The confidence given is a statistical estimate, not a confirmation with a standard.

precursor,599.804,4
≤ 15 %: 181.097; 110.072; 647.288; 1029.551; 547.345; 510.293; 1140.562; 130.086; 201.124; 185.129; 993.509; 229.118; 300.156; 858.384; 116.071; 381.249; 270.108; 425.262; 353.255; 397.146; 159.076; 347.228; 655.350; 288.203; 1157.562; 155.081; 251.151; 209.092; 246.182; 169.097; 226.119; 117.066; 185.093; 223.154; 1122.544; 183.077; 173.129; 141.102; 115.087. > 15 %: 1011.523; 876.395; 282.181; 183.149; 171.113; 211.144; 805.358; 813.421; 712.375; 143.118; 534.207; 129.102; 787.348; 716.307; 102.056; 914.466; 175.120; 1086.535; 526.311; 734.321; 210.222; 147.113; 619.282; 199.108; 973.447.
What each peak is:
* 102.056 = Imm-E
* 110.072 = Imm-H
* 117.066 = a(1)
* 141.102 = internal-AP-CO
* 143.118 = internal-AV-CO
* 159.076 = internal-SA
* 169.097 = internal-AP
* 171.113 = internal-AV
* 173.129 = internal-LS-CO
* 175.120 = y(1)
* 181.097 = internal-PT-H2O
* 183.149 = internal-PL-CO
* 185.129 = internal-LA
* 199.108 = internal-PT
* 201.124 = internal-LS
* 211.144 = internal-PL
* 223.154 = internal-HL-CO
* 229.118 = internal-VE
* 251.151 = internal-HL
* 282.181 = internal-APL
* 288.203 = y(2)
* 300.156 = internal-AVE
* 381.249 = internal-PLAV
* 397.146 = b(3)
* 425.262 = y(3)
* 510.293 = internal-PLAVE
* 526.311 = y(4)
* 534.207 = b(4)
* 647.288 = b(5)
* 655.350 = y(5)
* 712.375 = y(6)
* 716.307 = b(6)-H2O
* 734.321 = b(6)
* 787.348 = b(7)-H2O
* 805.358 = b(7)
* 813.421 = y(7)
* 858.384 = b(8)-H2O
* 876.395 = b(8)
* 914.466 = y(8)
* 973.447 = b(9)
* 993.509 = y(9)-H2O
* 1011.523 = y(9)
* 1086.535 = b(10)
* 1122.544 = y(10)-H2O
* 1140.562 = y(10)
* 1157.562 = b(11)
Hits:
1. [+57.0215]-SHDHLSAAPLAVEPTTGETHLR (70%)

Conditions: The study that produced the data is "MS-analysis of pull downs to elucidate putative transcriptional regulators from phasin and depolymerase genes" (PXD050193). Organism(s): Cupriavidus necator H16. The sample: strain: Re2058/pCB113 (derived from H16); material: promoter pull-down eluate from crude protein extract; medium: mineral salts medium with canola oil and urea; treatment: promoter DNA pull-down. Protein cleavage by trypsin. Instrument of acquisition: Q Exactive HF. Note that fragments of known charge are reported as if singly charged.